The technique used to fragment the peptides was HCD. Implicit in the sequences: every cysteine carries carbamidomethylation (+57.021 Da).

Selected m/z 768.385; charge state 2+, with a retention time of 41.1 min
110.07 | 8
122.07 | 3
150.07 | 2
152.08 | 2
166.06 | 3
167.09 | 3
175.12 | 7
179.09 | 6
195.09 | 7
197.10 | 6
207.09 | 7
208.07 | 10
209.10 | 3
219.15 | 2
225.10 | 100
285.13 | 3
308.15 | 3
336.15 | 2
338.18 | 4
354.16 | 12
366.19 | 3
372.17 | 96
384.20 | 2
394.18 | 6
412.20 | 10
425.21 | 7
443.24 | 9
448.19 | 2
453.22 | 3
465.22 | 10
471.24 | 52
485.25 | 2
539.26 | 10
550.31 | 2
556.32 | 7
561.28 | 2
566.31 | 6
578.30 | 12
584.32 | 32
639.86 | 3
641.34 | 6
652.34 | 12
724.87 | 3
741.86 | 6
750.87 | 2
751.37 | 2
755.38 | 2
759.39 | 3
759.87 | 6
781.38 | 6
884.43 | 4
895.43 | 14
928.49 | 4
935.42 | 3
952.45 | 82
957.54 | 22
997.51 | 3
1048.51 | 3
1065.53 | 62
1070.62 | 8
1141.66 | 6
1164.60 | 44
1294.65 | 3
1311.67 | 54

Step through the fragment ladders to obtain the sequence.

With m/z 768.385 and charge 2+, the precursor has a neutral mass of 1534.755 Da.

We read the y series from the C-terminus, starting from water plus a proton (19.018):
y1 175.12: +156.10 = R
y2 338.18: +163.06 = Y
y3 425.21: +87.03 = S
y4 539.26: +114.05 = N
y5 652.34: +113.08 = L/I
y6 781.38: +129.04 = E
y7 895.43: +114.05 = N
y8 952.45: +57.02 = G
y9 1065.53: +113.08 = L/I
y10 1164.60: +99.07 = V
y11 1311.67: +147.07 = F
Interval from the last y ion to the full peptide (MH+): 224.09 = tentatively H + S, order unknown

b ladder, starting at 1.007 for a proton, read from the N-terminus:
b2 225.10: +224.09 = tentatively H + S, order unknown
b3 372.17: +147.07 = F
b4 471.24: +99.07 = V
b5 584.32: +113.08 = L/I
b6 641.34: +57.02 = G
b7 755.38: +114.04 = N
b8 884.43: +129.05 = E
b9 997.51: +113.08 = L/I

Sequence with mass gaps: (224.09 Da)FVLGNELNSYR. I and L are not distinguished.

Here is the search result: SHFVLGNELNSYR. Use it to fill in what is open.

SH weighs 224.091, for the gap of 224.09.
Whole peptide: calculated 1534.753 Da, measured 1534.755.

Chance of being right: 0.99
Identified fragments: y1 at 175.12; y2 at 338.18; y3 at 425.21; y4 at 539.26; y5 at 652.34; y6 at 781.38; y7 at 895.43; y8 at 952.45; y9 at 1065.53; y10 at 1164.60; y11 at 1311.67; y12++ at 724.87; b2 at 225.10; b3 at 372.17; b4 at 471.24; b5 at 584.32; b6 at 641.34; b7 at 755.38; b8 at 884.43; b9 at 997.51; y8-NH3 at 935.42; y9-NH3 at 1048.51; b2-H2O at 207.09; b3-H2O at 354.16; b4-H2O at 453.22; b5-H2O at 566.31; a2 at 197.10; a4 at 443.24; a5 at 556.32; prec-NH3++ at 759.87; internal HF at 285.13; internal HFV at 384.20; imm H at 110.07